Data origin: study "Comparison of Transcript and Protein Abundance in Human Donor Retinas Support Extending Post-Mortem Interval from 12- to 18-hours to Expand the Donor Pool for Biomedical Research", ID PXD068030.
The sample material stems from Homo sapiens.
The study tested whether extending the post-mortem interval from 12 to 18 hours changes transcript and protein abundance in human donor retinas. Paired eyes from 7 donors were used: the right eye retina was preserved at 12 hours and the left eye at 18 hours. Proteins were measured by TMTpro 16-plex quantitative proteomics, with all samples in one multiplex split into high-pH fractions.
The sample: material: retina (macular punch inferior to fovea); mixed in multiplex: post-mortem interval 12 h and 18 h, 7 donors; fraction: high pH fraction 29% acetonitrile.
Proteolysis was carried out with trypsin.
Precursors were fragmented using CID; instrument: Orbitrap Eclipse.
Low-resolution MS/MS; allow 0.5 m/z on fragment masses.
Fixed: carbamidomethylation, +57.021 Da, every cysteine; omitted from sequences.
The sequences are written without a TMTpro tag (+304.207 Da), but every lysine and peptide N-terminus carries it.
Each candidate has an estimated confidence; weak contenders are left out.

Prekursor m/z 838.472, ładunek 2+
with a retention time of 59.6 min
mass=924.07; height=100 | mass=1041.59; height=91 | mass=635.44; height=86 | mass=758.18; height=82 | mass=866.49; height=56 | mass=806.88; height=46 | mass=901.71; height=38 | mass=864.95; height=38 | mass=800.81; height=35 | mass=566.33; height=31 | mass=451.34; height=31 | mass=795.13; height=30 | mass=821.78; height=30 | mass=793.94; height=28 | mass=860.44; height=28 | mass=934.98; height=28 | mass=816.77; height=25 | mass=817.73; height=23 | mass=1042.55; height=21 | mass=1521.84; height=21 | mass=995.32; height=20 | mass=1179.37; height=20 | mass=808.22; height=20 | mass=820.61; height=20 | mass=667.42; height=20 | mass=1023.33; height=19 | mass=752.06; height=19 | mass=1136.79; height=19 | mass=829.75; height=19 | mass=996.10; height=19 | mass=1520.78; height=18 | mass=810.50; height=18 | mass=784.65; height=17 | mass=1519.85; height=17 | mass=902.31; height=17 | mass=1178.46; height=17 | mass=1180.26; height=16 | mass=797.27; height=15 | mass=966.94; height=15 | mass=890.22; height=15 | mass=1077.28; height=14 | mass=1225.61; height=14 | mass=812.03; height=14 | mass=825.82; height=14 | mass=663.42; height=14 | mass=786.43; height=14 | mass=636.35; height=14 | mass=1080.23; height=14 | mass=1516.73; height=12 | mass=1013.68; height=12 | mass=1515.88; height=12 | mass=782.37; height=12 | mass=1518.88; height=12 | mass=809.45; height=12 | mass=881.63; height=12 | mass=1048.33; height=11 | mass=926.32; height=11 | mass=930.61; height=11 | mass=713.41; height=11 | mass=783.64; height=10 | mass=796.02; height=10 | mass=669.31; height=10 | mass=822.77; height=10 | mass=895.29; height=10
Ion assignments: 451.34 (y1), 635.44 (y3), 636.35 (y3 M+1), 782.37 (y4), 829.75 (parent-H2O++), 1041.59 (b6), 1225.61 (b8)
Peptide call: NTNEMFAIK
Est. probability: 90%
Modified residues: only the fixed ones | Chemical formula: C62[13C]14H124N14[15N]4O21S | Monoisotopic mass: 1674.9260 Da | Source protein: Serine/threonine-protein kinase N2 (PKN2, Q16513) | Observed mass: 1674.929 Da | Residues the ladder does not order: N1-M5, A7-I8